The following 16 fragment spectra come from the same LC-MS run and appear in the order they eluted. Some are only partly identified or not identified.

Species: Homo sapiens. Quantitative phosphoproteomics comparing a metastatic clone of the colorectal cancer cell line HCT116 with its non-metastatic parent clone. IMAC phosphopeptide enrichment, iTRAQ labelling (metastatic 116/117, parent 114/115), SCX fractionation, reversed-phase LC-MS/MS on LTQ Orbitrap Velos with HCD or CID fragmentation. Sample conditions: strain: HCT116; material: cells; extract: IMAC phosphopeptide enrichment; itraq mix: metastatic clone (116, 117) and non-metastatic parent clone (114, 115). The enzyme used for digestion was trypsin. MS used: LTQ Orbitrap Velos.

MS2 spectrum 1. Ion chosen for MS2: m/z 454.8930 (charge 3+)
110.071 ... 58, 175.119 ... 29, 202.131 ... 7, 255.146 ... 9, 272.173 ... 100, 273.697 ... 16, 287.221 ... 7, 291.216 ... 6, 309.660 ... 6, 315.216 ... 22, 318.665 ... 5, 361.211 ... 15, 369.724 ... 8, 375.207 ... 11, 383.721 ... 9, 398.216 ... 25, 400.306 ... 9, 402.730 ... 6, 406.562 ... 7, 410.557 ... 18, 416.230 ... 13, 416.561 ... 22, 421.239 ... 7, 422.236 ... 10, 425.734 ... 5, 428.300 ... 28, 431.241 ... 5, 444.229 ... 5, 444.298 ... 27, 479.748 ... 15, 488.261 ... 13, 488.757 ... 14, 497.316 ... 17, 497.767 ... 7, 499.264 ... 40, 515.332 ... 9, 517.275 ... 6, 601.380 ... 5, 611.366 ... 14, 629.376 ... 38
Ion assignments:
- 175.119: y1 +R
- 272.173: y2 +P
- 202.131: b1 +[iTRAQ4plex]-G
- 315.216: b2 +L
- 428.300: b3 +L
- 515.332: b4 +S
- 629.376: b5 +N
- 383.721: b6^2+ +H
- 255.146: y2-17
- 398.216: y4-98
- 499.264: y5-98
- 318.665: y6-98^2+
- 611.366: b5-18
- 375.207: b6-17^2+
- 425.734: b7-17^2+
- 287.221: a2
- 400.306: a3
- 601.380: a5
- 422.236: prec-98^3+
- 110.071: immonium H
Proposed sequence: [iTRAQ4plex]-GLLSNHTGS[Phospho]PR
Match probability: 90%
Competing matches: [iTRAQ4plex]-GLLSNHT[Phospho]GSPR (5%)
The doubt is over which residue is modified.
Modified residues: an iTRAQ 4-plex tag on the N-terminus and phosphorylation on S9

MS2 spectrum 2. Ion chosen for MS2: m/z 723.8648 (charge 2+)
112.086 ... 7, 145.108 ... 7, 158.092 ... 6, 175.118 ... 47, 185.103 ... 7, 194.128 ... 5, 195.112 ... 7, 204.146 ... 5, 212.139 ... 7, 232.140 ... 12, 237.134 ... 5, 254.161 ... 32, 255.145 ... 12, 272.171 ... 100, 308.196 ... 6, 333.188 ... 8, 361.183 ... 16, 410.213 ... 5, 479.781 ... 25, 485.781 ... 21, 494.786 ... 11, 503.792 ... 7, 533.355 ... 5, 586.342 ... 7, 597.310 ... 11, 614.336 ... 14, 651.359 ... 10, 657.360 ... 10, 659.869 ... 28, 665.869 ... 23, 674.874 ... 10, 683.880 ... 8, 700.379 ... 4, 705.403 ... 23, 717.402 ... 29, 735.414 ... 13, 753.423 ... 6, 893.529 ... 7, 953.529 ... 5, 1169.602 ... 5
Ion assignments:
- 175.118: y1 +R
- 272.171: y2 +P
- 232.140: b1 +[iTRAQ4plex]-S
- 361.183: b2 +E
- 614.336: b4 +PR
- 158.092: y1-17
- 254.161: y2-18
- 255.145: y2-17
- 735.414: y7-98
- 494.786: y9-98^2+
- 597.310: b4-17
- 204.146: a1
- 333.188: a2
- 586.342: a4
- 674.874: prec-98^2+
- 195.112: internal-PP
- 308.196: internal-PPI
- 112.086: immonium R-17
- 145.108: intact tag
Proposed sequence: [iTRAQ4plex]-SEPRPPISS[Phospho]PR
Match probability: 95%
Modified residues: an iTRAQ 4-plex tag on the N-terminus and phosphorylation on S9

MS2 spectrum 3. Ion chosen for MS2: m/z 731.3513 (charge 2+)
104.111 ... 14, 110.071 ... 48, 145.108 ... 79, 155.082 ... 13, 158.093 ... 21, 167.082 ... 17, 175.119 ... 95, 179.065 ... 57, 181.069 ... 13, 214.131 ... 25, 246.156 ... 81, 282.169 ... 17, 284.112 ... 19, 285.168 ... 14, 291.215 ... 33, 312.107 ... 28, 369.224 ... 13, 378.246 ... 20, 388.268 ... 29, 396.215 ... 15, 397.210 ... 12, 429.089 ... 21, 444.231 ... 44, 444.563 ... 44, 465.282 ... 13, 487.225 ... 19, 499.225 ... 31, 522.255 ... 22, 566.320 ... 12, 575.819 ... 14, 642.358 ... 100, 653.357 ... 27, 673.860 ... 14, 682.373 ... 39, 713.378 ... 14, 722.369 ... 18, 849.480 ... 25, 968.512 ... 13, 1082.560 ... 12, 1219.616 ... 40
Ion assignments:
- 175.119: y1 +R
- 246.156: y2 +A
- 642.358: y6
- 282.169: b1 +[iTRAQ4plex]-H
- 396.215: b2 +N
- 158.093: y1-17
- 968.512: y10-98
- 1082.560: y11-98
- 522.255: b4-18
- 155.082: internal-PG
- 397.210: internal-PGLE
- 110.071: immonium H
- 145.108: intact tag
Proposed sequence: [iTRAQ4plex]-HNGSLS[Phospho]PGLEAR
Match probability: 90%
Competing matches: [iTRAQ4plex]-HNGS[Phospho]LSPGLEAR (5%)
The doubt is over which residue is modified.
Modified residues: an iTRAQ 4-plex tag on the N-terminus and phosphorylation on S6

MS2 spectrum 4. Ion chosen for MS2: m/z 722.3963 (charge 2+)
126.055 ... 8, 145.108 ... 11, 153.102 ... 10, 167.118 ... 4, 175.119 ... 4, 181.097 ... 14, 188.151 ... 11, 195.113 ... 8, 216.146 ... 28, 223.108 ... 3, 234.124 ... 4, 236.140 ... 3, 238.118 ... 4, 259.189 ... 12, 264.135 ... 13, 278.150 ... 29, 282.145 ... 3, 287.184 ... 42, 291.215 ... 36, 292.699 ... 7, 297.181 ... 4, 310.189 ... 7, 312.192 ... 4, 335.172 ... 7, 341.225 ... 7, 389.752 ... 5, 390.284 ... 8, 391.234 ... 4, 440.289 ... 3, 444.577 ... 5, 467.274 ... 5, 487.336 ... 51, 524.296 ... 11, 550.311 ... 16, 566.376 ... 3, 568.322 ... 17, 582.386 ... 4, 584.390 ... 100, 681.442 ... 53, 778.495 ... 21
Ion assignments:
- 291.215: y1 +K[iTRAQ4plex]
- 390.284: y2 +V
- 487.336: y3 +P
- 584.390: y4 +P
- 681.442: y5 +P
- 341.225: y5^2+
- 778.495: y6 +P
- 389.752: y6^2+
- 216.146: b1 +[iTRAQ4plex]-A
- 287.184: b2 +A
- 566.376: y4-18
- 467.274: b4-18
- 568.322: b5-98
- 188.151: a1
- 259.189: a2
- 167.118: internal-PP-28
- 195.113: internal-PP
- 391.234: internal-PPPV
- 145.108: intact tag
Proposed sequence: [iTRAQ4plex]-AAPTT[Phospho]PPPPVK[iTRAQ4plex]
Match probability: 60%
Competing matches: [iTRAQ4plex]-AAPT[Phospho]TPPPPVK[iTRAQ4plex] (35%)
The doubt is over which residue is modified.

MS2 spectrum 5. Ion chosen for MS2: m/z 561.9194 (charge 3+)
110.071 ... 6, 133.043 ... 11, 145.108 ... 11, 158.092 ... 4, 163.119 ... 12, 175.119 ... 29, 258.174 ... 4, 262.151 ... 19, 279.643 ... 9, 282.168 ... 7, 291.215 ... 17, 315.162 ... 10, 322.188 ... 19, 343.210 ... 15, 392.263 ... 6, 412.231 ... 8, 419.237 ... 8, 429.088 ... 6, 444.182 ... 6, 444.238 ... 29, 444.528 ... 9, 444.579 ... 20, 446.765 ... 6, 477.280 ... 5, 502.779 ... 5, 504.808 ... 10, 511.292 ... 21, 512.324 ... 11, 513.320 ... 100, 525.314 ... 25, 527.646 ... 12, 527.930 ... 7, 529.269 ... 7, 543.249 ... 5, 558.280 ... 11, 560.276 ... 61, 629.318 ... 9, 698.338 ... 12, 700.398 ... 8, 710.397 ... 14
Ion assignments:
- 175.119: y1 +R
- 343.210: y3 +PA
- 282.168: b1 +[iTRAQ4plex]-H
- 558.280: b3 +FE
- 279.643: b3^2+
- 629.318: b4 +A
- 315.162: b4^2+
- 158.092: y1-17
- 412.231: y4-98
- 525.314: y5-98
- 710.397: y7-98
- 698.338: b5-18
- 110.071: immonium H
- 133.043: immonium C(cam)
- 145.108: intact tag
Proposed sequence: [iTRAQ4plex]-HFEASC[Carbamidomethyl]GQLS[Phospho]PAR
Match probability: 99%
Modified residues: an iTRAQ 4-plex tag on the N-terminus, carbamidomethylation on C6 and phosphorylation on S10

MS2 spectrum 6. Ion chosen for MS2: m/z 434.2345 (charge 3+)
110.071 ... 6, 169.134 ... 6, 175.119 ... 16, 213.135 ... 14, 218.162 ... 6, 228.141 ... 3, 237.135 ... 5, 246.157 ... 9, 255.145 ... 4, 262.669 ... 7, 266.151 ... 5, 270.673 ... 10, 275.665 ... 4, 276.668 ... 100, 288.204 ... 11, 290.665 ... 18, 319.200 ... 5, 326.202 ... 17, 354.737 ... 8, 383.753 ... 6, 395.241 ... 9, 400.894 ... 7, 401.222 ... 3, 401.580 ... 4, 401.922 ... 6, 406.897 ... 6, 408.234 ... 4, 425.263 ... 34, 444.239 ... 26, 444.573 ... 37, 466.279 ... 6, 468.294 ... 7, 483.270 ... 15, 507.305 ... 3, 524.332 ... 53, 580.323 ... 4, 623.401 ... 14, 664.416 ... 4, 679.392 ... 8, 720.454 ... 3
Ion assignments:
- 175.119: y1 +R
- 288.204: y2 +I
- 425.263: y3 +H
- 213.135: y3^2+
- 524.332: y4 +V
- 262.669: y4^2+
- 623.401: y5 +V
- 720.454: y6 +P
- 246.157: b1 +[iTRAQ4plex]-T
- 408.234: y3-17
- 507.305: y4-17
- 395.241: y7-98^2+
- 483.270: b4-98
- 580.323: b5-98
- 679.392: b6-98
- 218.162: a1
- 401.580: prec-98^3+
- 237.135: internal-VH
- 110.071: immonium H
Proposed sequence: [iTRAQ4plex]-TPAS[Phospho]PVVHIR
Match probability: 98%
Modified residues: an iTRAQ 4-plex tag on the N-terminus and phosphorylation on S4

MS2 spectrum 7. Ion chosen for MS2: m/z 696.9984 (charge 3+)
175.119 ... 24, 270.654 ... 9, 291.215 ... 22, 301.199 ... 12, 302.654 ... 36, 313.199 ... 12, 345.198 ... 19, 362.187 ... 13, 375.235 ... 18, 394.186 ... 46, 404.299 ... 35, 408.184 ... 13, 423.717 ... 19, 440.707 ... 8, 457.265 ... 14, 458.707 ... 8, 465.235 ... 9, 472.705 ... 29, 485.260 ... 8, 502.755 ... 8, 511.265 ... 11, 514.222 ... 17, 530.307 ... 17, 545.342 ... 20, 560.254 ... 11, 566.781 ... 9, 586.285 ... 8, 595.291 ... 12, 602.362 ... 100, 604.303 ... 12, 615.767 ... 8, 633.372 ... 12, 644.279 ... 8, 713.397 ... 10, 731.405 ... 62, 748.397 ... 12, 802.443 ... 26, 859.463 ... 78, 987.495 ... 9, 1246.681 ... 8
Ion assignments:
- 175.119: y1 +R
- 375.235: y3 +SL
- 545.342: y5 +GL
- 602.362: y6 +G
- 731.405: y7 +E
- 802.443: y8 +A
- 859.463: y9 +G
- 408.184: b5^2+
- 472.705: b6^2+ +E
- 615.767: b9^2+ +TGQ
- 644.279: b10^2+ +G
- 713.397: y7-18
- 485.260: y10-18^2+
- 457.265: b3-98
- 604.303: b4-98
- 302.654: b4-98^2+
- 423.717: b6-98^2+
- 514.222: b7-18^2+
- 502.755: b8-98^2+
- 566.781: b9-98^2+
- 595.291: b10-98^2+
Proposed sequence: [iTRAQ4plex]-RSS[Phospho]M[Oxidation]IETGQGAEGGLSLR
Match probability: 60%
Competing matches: [iTRAQ4plex]-RS[Phospho]SM[Oxidation]IETGQGAEGGLSLR (40%)
The doubt is over which residue is modified.

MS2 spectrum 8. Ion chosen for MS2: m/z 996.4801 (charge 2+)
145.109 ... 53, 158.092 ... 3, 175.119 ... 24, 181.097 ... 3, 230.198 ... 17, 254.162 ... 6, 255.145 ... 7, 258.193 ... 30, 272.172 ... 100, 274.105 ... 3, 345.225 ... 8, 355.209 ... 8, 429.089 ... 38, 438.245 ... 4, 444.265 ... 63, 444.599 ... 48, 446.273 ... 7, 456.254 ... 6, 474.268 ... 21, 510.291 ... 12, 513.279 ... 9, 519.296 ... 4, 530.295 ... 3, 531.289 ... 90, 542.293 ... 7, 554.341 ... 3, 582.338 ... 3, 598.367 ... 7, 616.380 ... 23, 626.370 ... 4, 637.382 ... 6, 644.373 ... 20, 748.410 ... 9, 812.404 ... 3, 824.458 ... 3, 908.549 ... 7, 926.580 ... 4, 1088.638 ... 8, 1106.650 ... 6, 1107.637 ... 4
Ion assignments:
- 175.119: y1 +R
- 272.172: y2 +P
- 258.193: b1 +[iTRAQ4plex]-I
- 345.225: b2 +S
- 474.268: b3 +E
- 531.289: b4 +G
- 644.373: b5 +L
- 158.092: y1-17
- 254.162: y2-18
- 255.145: y2-17
- 355.209: y3-98
- 456.254: b3-18
- 513.279: b4-18
- 824.458: b7-98
- 230.198: a1
- 446.273: a3
- 616.380: a5
- 274.105: internal-SEG
- 145.109: intact tag
Proposed sequence: [iTRAQ4plex]-ISEGLPT[Phospho]PTK[iTRAQ4plex]M[Oxidation]T[Phospho]PR
Match probability: 85%
Competing matches: [iTRAQ4plex]-ISEGLPTPT[Phospho]K[iTRAQ4plex]M[Oxidation]T[Phospho]PR (10%)
The doubt is over which residue is modified.
Modified residues: an iTRAQ 4-plex tag on the N-terminus, phosphorylation on T7, an iTRAQ 4-plex tag on K10, oxidation on M11 and phosphorylation on T12

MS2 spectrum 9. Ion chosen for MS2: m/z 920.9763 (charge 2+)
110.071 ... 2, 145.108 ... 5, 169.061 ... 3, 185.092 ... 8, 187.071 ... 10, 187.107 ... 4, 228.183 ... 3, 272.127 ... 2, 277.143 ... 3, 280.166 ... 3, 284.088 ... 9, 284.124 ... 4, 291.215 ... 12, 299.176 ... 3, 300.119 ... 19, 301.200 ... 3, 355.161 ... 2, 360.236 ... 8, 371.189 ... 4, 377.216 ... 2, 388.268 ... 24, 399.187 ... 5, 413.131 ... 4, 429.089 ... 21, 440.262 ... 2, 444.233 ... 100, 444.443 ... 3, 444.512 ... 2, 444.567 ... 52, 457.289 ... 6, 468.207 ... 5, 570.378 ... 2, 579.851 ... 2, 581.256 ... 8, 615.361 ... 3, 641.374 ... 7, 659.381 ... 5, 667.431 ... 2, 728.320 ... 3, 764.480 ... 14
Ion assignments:
- 291.215: y1 +K[iTRAQ4plex]
- 388.268: y2 +P
- 185.092: b2 +[Acetyl]-AA
- 300.119: b3 +D
- 399.187: b4 +V
- 457.289: y3-98
- 570.378: y4-98
- 667.431: y5-98
- 764.480: y6-98
- 579.851: y9-98^2+
- 468.207: b5-18
- 272.127: a3
- 371.189: a4
- 110.071: immonium H
- 145.108: intact tag
Proposed sequence: [Acetyl]-AADVSVTHRPPLS[Phospho]PK[iTRAQ4plex]
Match probability: 99%
Modified residues: acetylation on the N-terminus, phosphorylation on S13 and an iTRAQ 4-plex tag on K15

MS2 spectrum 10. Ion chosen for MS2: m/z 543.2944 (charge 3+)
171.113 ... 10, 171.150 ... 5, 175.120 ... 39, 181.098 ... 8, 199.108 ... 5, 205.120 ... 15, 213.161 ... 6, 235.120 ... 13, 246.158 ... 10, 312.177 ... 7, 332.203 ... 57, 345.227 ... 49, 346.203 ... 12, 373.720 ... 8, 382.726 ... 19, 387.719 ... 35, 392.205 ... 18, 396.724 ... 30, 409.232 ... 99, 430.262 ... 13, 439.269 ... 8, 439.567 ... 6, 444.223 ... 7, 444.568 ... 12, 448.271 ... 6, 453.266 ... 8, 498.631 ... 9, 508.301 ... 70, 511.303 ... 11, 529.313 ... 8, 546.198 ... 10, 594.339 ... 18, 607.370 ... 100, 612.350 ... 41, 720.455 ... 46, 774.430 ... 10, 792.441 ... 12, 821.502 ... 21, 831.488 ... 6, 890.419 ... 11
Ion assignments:
- 175.120: y1 +R
- 312.177: y2 +H
- 409.232: y3 +P
- 205.120: y3^2+
- 508.301: y4 +V
- 607.370: y5 +V
- 720.455: y6 +L
- 821.502: y7 +T
- 246.158: b1 +[iTRAQ4plex]-T
- 345.227: b2 +V
- 529.313: b4 +PS
- 392.205: y3-17
- 511.303: b4-18
- 612.350: b5-98
- 890.419: b7-18
- 171.113: internal-PT-28
- 181.098: internal-PT-18
- 199.108: internal-PT
- 213.161: internal-LV
- 235.120: internal-PH
Proposed sequence: [iTRAQ4plex]-TVPST[Phospho]PTLVVPHR
Match probability: 95%
Modified residues: an iTRAQ 4-plex tag on the N-terminus and phosphorylation on T5

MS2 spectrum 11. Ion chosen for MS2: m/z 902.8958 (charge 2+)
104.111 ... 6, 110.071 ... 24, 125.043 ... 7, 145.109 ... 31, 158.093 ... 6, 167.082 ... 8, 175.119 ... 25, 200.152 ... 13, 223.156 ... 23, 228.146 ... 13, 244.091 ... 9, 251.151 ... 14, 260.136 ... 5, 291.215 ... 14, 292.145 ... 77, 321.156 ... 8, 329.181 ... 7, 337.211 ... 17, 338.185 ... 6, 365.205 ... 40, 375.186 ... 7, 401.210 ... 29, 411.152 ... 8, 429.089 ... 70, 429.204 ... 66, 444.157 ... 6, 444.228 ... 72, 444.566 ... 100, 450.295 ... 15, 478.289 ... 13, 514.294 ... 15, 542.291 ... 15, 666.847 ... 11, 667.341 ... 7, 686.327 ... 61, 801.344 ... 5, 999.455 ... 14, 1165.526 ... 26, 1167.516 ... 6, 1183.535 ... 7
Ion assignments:
- 175.119: y1 +R
- 338.185: y2 +Y
- 686.327: y5 +SNF
- 999.455: y8 +PTD
- 292.145: b1 +[iTRAQ4plex]-M[Oxidation]
- 429.204: b2 +H
- 542.291: b3 +L
- 158.093: y1-17
- 321.156: y2-17
- 1165.526: y10-98
- 365.205: b2-64
- 478.289: b3-64
- 401.210: a2
- 514.294: a3
- 223.156: internal-HL-28
- 251.151: internal-HL
- 110.071: immonium H
- 145.109: intact tag
Proposed sequence: [iTRAQ4plex]-M[Oxidation]HLPS[Phospho]PTDSNFYR
Match probability: 98%
Modified residues: an iTRAQ 4-plex tag on the N-terminus, oxidation on M1 and phosphorylation on S5

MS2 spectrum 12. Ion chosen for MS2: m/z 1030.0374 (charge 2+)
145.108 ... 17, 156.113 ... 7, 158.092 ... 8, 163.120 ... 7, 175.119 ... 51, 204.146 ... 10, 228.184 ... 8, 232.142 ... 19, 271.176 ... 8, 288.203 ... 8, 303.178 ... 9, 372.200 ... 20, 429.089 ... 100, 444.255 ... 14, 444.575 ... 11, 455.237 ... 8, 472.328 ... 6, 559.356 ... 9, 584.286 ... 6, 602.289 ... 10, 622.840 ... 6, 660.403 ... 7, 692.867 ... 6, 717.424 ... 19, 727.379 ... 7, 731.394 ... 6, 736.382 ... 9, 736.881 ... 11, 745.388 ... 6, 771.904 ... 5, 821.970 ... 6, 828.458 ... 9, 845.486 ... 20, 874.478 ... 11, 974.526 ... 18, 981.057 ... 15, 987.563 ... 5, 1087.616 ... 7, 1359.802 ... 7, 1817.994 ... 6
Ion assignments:
- 175.119: y1 +R
- 288.203: y2 +I
- 472.328: y4 +AL
- 559.356: y5 +S
- 660.403: y6 +T
- 717.424: y7 +G
- 845.486: y8 +Q
- 974.526: y9 +E
- 1087.616: y10 +L
- 1359.802: y11 +K[iTRAQ4plex]
- 232.142: b1 +[iTRAQ4plex]-S
- 303.178: b2 +A
- 158.092: y1-17
- 271.176: y2-17
- 828.458: y8-17
- 372.200: b3-98
- 602.289: b5-98
- 874.478: b6-98
- 987.563: b7-98
- 622.840: b9-98^2+
- 745.388: b12-98^2+
- 204.146: a1
- 981.057: prec-98^2+
- 145.108: intact tag
Proposed sequence: [iTRAQ4plex]-SAS[Phospho]TEK[iTRAQ4plex]LEQGTSALIR
Match probability: 90%
Competing matches: [iTRAQ4plex]-SAST[Phospho]EK[iTRAQ4plex]LEQGTSALIR (10%)
The doubt is over which residue is modified.
Modified residues: an iTRAQ 4-plex tag on the N-terminus, phosphorylation on S3 and an iTRAQ 4-plex tag on K6

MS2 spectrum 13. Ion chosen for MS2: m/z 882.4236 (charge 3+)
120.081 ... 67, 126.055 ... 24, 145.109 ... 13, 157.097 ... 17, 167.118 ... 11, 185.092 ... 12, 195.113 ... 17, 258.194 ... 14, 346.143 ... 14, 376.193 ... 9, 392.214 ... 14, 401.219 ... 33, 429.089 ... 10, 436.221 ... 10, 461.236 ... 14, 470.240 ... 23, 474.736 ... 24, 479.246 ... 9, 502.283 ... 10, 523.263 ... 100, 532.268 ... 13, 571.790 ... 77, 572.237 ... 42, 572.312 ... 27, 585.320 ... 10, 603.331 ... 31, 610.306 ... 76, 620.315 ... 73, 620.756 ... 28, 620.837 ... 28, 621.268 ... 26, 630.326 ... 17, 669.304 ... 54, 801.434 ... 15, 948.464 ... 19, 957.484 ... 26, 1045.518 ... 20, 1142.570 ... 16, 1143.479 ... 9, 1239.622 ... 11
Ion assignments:
- 376.193: y3 +SNR
- 610.306: y5 +PH
- 669.304: y12^2+
- 258.194: b1 +[iTRAQ4plex]-I
- 502.283: b3 +PM[Oxidation]
- 603.331: b4 +T
- 801.434: b6 +PT
- 948.464: y9-98
- 474.736: y9-98^2+
- 1045.518: y10-98
- 523.263: y10-98^2+
- 1142.570: y11-98
- 571.790: y11-98^2+
- 1239.622: y12-98
- 620.315: y12-98^2+
- 585.320: b4-18
- 957.484: b8-18
- 157.097: internal-SP-28
- 167.118: internal-PP-28
- 185.092: internal-SP
- 195.113: internal-PP
- 346.143: internal-PM[Oxidation]T
- 120.081: immonium F
- 145.109: intact tag
Proposed sequence: [iTRAQ4plex]-IPM[Oxidation]TPTSSFVSPPPPTAS[Phospho]PHSNR
Match probability: 80%
Competing matches: [iTRAQ4plex]-IPM[Oxidation]TPTSSFVSPPPPT[Phospho]ASPHSNR (10%)
The doubt is over which residue is modified.

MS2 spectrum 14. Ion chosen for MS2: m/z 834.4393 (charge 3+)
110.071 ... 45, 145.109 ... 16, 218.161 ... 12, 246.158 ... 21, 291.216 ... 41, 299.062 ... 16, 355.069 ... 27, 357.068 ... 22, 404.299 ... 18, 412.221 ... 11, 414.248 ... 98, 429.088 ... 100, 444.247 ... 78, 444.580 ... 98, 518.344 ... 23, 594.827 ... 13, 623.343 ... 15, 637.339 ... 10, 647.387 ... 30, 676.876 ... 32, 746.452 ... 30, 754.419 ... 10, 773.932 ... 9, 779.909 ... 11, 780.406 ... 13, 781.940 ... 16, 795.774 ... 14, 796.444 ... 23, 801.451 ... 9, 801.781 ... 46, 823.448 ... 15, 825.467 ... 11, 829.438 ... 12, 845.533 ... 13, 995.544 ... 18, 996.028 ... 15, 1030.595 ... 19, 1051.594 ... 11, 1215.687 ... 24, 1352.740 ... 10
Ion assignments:
- 291.216: y1 +K[iTRAQ4plex]
- 404.299: y2 +L
- 518.344: y3 +N
- 647.387: y4 +E
- 746.452: y5 +V
- 845.533: y6 +V
- 1030.595: y8 +GQ
- 1215.687: y10 +GQ
- 1352.740: y11 +H
- 676.876: y11^2+
- 781.940: y13^2+ +PI
- 825.467: y14^2+ +S
- 995.544: y18^2+
- 246.158: b1 +[iTRAQ4plex]-T
- 414.248: b3-98
- 754.419: b7-98
- 1051.594: b10-98
- 594.827: b11-98^2+
- 623.343: b12-98^2+
- 779.909: b15-98^2+
- 829.438: b16-98^2+
- 218.161: a1
- 801.781: prec-98^3+
- 110.071: immonium H
- 145.109: intact tag
- 780.406: b15-98^2+ 13C
Proposed sequence: [iTRAQ4plex]-TVS[Phospho]PGSVSPIHGQGQVVENLK[iTRAQ4plex]
Match probability: 98%
Modified residues: an iTRAQ 4-plex tag on the N-terminus, phosphorylation on S3 and an iTRAQ 4-plex tag on K21

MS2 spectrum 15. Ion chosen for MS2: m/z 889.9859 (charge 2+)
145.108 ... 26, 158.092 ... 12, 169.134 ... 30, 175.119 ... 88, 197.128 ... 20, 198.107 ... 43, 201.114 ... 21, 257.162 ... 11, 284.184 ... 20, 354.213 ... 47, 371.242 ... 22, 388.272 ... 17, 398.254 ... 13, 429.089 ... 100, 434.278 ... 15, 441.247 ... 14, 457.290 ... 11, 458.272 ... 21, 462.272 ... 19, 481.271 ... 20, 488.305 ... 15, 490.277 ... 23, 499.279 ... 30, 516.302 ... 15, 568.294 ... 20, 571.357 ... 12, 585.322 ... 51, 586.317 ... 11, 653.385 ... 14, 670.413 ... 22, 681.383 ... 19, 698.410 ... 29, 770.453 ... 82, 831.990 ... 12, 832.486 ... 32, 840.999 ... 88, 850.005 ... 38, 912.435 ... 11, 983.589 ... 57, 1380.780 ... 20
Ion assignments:
- 175.119: y1 +R
- 371.242: y3 +PV
- 458.272: y4 +S
- 571.357: y5 +L
- 983.589: y9
- 516.302: b3 +[iTRAQ4plex]-RSQ
- 158.092: y1-17
- 257.162: y2-17
- 354.213: y3-17
- 441.247: y4-17
- 1380.780: y13-98
- 499.279: b3-17
- 585.322: b4-98
- 698.410: b5-98
- 488.305: a3
- 840.999: prec-98^2+
- 169.134: internal-PV-28
- 197.128: internal-PV
- 145.108: intact tag
- 586.317: b4-98 13C
Proposed sequence: [iTRAQ4plex]-RSQS[Phospho]LPTTLLSPVR
Match probability: 85%
Competing matches: [iTRAQ4plex]-RS[Phospho]QSLPTTLLSPVR (10%)
The doubt is over which residue is modified.
Modified residues: an iTRAQ 4-plex tag on the N-terminus and phosphorylation on S4

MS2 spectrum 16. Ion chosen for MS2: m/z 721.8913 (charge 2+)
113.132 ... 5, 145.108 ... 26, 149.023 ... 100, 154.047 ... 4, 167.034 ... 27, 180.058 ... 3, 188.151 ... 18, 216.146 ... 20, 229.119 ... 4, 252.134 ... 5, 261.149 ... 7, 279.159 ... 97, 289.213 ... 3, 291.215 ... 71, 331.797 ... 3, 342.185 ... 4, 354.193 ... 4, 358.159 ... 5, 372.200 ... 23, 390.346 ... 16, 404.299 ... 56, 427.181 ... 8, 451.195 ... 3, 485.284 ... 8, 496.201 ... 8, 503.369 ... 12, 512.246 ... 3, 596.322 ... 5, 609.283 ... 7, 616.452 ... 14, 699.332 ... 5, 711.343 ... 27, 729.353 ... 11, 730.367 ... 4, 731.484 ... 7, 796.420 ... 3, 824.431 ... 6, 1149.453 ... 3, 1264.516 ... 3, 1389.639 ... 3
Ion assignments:
- 291.215: y1 +K[iTRAQ4plex]
- 404.299: y2 +L
- 503.369: y3 +V
- 616.452: y4 +L
- 731.484: y5 +D
- 216.146: b1 +[iTRAQ4plex]-A
- 372.200: b3-98
- 485.284: b4-98
- 729.353: b6-98
- 188.151: a1
- 358.159: internal-LED
- 145.108: intact tag
- 730.367: b6-98 13C
Proposed sequence: [iTRAQ4plex]-ASS[Phospho]LEDLVLK[iTRAQ4plex]
Match probability: 75%
Competing matches: [iTRAQ4plex]-AS[Phospho]SLEDLVLK[iTRAQ4plex] (20%)
The doubt is over which residue is modified.